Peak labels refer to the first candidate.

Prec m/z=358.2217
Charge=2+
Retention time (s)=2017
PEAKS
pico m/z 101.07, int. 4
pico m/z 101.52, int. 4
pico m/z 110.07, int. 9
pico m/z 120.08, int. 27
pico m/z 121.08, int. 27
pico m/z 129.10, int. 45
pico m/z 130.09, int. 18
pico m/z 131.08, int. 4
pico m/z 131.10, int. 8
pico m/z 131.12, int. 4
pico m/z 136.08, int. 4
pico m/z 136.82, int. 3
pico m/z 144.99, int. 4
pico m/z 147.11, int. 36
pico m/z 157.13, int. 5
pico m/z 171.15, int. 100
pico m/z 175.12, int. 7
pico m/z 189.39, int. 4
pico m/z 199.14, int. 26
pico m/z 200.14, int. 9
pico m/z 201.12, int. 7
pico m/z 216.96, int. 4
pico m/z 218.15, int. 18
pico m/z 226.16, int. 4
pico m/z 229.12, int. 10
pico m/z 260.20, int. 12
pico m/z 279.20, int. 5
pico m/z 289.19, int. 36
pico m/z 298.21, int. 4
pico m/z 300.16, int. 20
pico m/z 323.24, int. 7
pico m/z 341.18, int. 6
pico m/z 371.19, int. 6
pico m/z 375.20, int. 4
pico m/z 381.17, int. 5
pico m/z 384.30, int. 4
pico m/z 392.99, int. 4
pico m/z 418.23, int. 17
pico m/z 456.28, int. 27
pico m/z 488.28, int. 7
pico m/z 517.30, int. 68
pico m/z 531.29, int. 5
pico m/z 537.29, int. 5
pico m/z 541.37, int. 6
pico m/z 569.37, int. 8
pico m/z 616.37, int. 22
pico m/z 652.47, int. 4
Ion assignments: y(1)-H2O at 129.10, y(1)-NH3 at 130.09, y(1) at 147.11, a(2) at 171.15, b(2) at 199.14, y(2)-H2O at 200.14, y(2)-NH3 at 201.12, y(2) at 218.15, int(VE) at 229.12, y(3) at 289.19, b(3) at 298.21, int(VEA) at 300.16, int(VEAA) at 371.19, y(4) at 418.23, y(5) at 517.30, y(6) at 616.37
Candidates, best first:
* VVVEAAK [99%]
Mods: none
Molecular formula: C32H58N8O10
Monoisotopic mass: 714.4276 Da
Mass error: +1.8 ppm
Explained intensity: 66%
Cleavages seen: 6 of 6
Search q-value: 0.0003
Protein: UTP--glucose-1-phosphate uridylyltransferase (LOC112290168, A0A2K1L6A2)
Residues: 449-455
Taxon: Physcomitrium patens
Observed mass: 714.429 Da

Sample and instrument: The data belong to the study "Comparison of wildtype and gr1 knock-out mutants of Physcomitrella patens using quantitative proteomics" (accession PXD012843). Organism of origin: Physcomitrium patens. The sample: material: protonema; treatment: high light; time: 1 h; mixed genotypes: wild type background (plastid roGFP2 sensor line) and gr1 knockout. Enzymatic digestion was performed using trypsin. Tandem mass spectra were obtained on Q Exactive by means of HCD fragmentation.